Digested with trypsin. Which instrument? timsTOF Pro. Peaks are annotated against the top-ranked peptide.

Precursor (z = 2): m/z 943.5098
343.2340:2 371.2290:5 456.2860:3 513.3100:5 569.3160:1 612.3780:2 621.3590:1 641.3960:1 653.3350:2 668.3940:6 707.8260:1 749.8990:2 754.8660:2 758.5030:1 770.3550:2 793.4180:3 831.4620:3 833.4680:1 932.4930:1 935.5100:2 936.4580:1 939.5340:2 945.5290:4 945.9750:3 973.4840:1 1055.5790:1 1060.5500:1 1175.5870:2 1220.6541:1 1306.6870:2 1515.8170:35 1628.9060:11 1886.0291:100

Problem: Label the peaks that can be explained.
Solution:
456.2860 → y4
513.3100 → y5
612.3780 → y6
1055.5790 → y10
653.3350 → y12(2+)
1515.8170 → y14
1628.9060 → y15
371.2290 → b4
668.3940 → b7
831.4620 → b8
932.4930 → b9
1060.5500 → b10
1175.5870 → b11
749.8990 → y14-17(2+)
343.2340 → a4
1886.0291 → prec

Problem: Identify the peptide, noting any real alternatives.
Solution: {"TGVIPISYTQDVVGPIAR": "99%"}

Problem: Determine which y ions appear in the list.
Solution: y4, y5, y6, y10, y12, y14 and y15.

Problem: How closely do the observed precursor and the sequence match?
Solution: Using the theoretical m/z of 943.5227, one obtains an error of -13.7 ppm.